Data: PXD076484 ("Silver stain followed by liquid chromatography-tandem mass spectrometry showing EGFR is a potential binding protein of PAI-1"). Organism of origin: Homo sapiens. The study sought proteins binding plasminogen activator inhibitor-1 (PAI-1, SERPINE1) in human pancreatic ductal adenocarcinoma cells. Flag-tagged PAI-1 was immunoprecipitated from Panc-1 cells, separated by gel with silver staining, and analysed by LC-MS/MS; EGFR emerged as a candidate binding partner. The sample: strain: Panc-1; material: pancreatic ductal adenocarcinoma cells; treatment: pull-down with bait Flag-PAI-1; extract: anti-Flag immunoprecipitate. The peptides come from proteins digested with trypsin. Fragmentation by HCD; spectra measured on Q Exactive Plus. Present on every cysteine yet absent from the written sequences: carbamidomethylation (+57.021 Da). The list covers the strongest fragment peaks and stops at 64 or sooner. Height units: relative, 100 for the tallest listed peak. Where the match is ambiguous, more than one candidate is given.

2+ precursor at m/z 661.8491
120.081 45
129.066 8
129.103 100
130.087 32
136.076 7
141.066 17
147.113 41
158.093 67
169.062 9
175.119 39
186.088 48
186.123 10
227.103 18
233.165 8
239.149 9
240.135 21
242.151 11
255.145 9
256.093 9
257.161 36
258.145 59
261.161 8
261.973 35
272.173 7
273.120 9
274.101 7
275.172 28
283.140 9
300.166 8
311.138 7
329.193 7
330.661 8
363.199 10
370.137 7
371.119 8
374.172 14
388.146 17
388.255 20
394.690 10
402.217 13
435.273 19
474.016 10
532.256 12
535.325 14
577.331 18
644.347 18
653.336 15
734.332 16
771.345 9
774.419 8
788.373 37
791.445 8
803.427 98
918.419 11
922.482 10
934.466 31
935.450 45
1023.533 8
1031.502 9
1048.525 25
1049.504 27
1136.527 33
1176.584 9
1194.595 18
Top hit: KGNTMQQFLQK
Match confidence: very strong
PTMs: none; Molecular formula: C57H95N17O17S; Mass error: +1.8 ppm; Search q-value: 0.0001; Protein match: Protein FAM50A (FAM50A, Q14320); Precursor neutral mass: 1321.684 Da; Residues the ladder does not order: none
Peak identities: 129.103 [y1-H2O+], 258.145 [y2-NH3+], 120.081 [imm(F)], 935.450 [b8+], 147.113 [y1+], 788.373 [b7+], 257.161 [y2-H2O+], 130.087 [y1-NH3+], 275.172 [y2+], 1048.525 [b9+], 388.255 [y3+], 1194.595 [y10+], 653.336 [p-NH3++], 535.325 [y4+], 532.256 [b5+], 918.419 [b8-NH3+], 922.482 [y7+], 394.690 [b7++], 186.123 [b2+], 1031.502 [b9-NH3+], 771.345 [b7-NH3+], 1176.584 [b10+], 283.140 [b3-NH3+], 330.661 [b6++], 791.445 [y6+], 774.419 [y6-NH3+], 1023.533 [y8+], 300.166 [b3+], 272.173 [a3+]
Likely co-fragmented peptide: NASDMPETITSR [z=2] - 175.119 [y1+], 186.088 [b2+], 273.120 [b3+], 363.199 [y3+], 388.146 [b4+], 577.331 [y5+], 803.427 [y7+], 934.466 [y8+], 1136.527 [y10+]